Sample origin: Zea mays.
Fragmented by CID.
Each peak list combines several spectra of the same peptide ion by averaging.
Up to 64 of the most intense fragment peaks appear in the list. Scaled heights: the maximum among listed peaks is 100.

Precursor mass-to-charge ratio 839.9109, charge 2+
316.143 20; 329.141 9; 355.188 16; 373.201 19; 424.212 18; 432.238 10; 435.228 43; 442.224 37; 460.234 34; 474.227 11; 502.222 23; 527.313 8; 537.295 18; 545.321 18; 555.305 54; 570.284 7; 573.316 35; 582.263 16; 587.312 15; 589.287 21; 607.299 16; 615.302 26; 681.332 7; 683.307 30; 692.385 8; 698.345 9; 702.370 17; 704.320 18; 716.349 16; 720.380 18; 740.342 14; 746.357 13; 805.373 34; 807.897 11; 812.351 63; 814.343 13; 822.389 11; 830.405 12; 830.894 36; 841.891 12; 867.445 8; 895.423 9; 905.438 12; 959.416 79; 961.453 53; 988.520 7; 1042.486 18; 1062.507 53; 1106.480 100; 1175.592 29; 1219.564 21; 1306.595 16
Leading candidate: ISATSIFFETM(ox)PYR (confidence 0.99)
Modified residues: oxidation on M11; Share of listed intensity explained: 60%
Peak identities:
b4-H2O: 355.188
b4: 373.201
a5: 432.238
y3: 435.228
b5-H2O: 442.224
b5: 460.234
a6: 545.321
b6-H2O: 555.305
b6: 573.316
y4: 582.263
y5: 683.307
a7: 692.385
b7-H2O: 702.370
y11 2+: 704.320
b7: 720.380
precursor-CH4SO 2+: 807.897
y6: 812.351
precursor-H2O 2+: 830.894
b8: 867.445
y7-CH4SO: 895.423
y7: 959.416
y8-CH4SO: 1042.486
y8: 1106.480
y9: 1219.564
y10: 1306.595